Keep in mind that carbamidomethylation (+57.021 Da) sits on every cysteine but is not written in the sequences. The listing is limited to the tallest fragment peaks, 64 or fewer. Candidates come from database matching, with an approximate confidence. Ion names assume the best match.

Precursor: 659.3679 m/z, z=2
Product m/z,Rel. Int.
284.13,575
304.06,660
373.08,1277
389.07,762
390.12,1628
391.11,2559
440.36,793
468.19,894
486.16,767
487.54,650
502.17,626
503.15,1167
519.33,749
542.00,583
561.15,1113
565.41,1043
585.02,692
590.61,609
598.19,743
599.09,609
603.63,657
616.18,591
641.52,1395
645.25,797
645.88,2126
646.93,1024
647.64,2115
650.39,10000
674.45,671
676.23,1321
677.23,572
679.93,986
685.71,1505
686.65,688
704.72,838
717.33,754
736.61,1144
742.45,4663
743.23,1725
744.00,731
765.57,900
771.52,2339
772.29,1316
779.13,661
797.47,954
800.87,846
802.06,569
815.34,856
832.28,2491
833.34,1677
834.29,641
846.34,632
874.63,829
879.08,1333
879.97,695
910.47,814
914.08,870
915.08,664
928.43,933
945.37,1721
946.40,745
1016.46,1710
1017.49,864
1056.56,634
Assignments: 373.08: b3, 389.07: y3, 468.19: b4-H2O, 486.16: b4, 585.02: b5, 650.39: prec-H2O²⁺, 815.34: y7-NH3, 832.28: y7, 833.34: y7 13C, 928.43: y8-NH3, 945.37: y8, 946.40: y8 13C
Best candidate: EKDIVSKEIEK, probability 65% / anything else, probability 35%

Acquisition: For digestion, trypsin was used. These are CID spectra. Fragment tolerance: 0.5 m/z.